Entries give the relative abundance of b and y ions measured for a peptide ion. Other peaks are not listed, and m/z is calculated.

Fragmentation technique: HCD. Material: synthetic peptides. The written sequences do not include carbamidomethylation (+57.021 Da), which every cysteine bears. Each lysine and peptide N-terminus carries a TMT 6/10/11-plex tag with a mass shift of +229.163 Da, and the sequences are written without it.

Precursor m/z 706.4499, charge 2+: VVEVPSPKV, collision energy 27
329.24	56	b1
378.74	1	y5++
428.31	30	b2
557.35	47	b3
572.40	24	y3
647.91	23	b8++
656.42	90	b4
659.43	5	y4
753.47	2	b5
756.48	100	y5
840.50	7	b6
855.55	14	y6
984.59	10	y7
1083.66	17	y8

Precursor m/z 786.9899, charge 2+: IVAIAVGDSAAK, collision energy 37
343.25	82	b1
376.28	43	y1
442.32	65	b2
447.31	27	y2
513.36	100	b3
518.35	14	y3
605.38	62	y4
626.44	61	b4
697.48	58	b5
720.41	11	y5
777.43	53	y6
796.55	24	b6
853.57	5	b7
876.50	31	y7
947.54	51	y8
968.60	16	b8
1055.63	5	b9
1060.62	21	y9
1126.67	4	b10
1131.66	26	y10
1197.70	5	b11
1230.73	24	y11

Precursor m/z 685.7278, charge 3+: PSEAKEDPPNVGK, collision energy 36
376.28	2	y1
420.76	3	y6++
433.30	4	y2
486.30	1	b5++
532.37	2	y3
543.30	1	b3
550.82	2	b6++
608.33	100	b7++
646.41	3	y4
656.86	1	b8++
743.46	5	y5
840.51	48	y6
1215.66	5	b7

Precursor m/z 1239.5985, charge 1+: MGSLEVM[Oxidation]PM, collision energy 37
247.11	6	y2
361.21	9	b1
418.23	8	b2
505.26	30	b3
618.35	23	b4
747.39	100	b5
846.46	29	b6
993.49	1	b7

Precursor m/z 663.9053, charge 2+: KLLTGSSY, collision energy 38
182.08	57	y1
269.11	54	y2
356.15	4	y3
413.17	1	y4
457.83	94	b4++
486.34	93	b5++
514.21	4	y5
529.85	100	b6++
573.37	43	b7++
587.43	39	b1
700.51	23	b2
813.60	16	b3
914.64	7	b4
971.67	7	b5
1058.70	4	b6

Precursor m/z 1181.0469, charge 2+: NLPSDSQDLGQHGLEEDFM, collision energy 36
297.13	5	y2
344.21	100	b1
457.30	97	b2
554.35	4	b3
641.38	9	b4
756.41	65	b5
761.38	18	b12++
789.89	51	b13++
843.44	9	b6
846.43	14	b14++
910.95	13	b15++
971.50	12	b7
975.47	7	b16++
977.40	19	y8
1032.99	17	b17++
1086.53	49	b8
1162.48	5	y10
1199.61	14	b9
1256.63	11	b10
1384.69	15	b11

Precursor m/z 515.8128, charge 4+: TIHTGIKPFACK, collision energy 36
268.66	6	y2++
291.18	48	b3++
304.18	1	y3++
331.22	27	b1
341.71	24	b4++
370.22	34	b5++
376.28	27	y1
377.71	2	y4++
403.93	37	b7+++
426.24	20	y5++
436.28	3	b8+++
444.30	100	b2
485.30	4	b9+++
508.98	2	b10+++
536.31	48	y2
539.65	1	y10+++
562.33	1	b11+++
581.36	25	b3
604.86	51	y6++
605.39	58	b7++
607.34	55	y3
661.41	12	y7++
682.41	3	b4
689.92	51	y8++
727.45	2	b9++
739.43	7	b5
740.44	47	y9++
754.41	26	y4
762.97	1	b10++
851.46	82	y5

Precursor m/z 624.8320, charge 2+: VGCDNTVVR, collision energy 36
175.12	100	y1
274.19	8	y2
329.24	32	b1
373.26	4	y3
386.26	8	b2
474.30	8	y4
546.29	12	b3
588.35	96	y5
661.32	72	b4
703.37	8	y6
775.36	28	b5
863.40	8	y7
876.41	60	b6
920.43	72	y8
975.48	48	b7
1074.55	32	b8

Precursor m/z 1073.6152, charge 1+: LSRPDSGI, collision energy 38
189.12	2	y2
343.25	45	b1
430.29	21	b2
488.24	11	y5
586.39	34	b3
644.34	5	y6
683.44	6	b4
731.37	5	y7
798.47	100	b5
942.52	11	b7

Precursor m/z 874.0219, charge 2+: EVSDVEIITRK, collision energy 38
359.21	100	b1
376.28	77	y1
458.28	37	b2
532.38	6	y2
544.36	32	y7++
545.31	10	b3
633.42	8	y3
660.34	92	b4
686.39	6	b10++
694.92	7	y10++
746.51	10	y4
759.41	17	b5
859.59	26	y5
888.45	45	b6
988.64	13	y6
1001.54	20	b7
1087.70	49	y7
1114.62	9	b8
1202.73	8	y8
1215.67	7	b9
1289.76	28	y9
1371.77	8	b10
1388.83	23	y10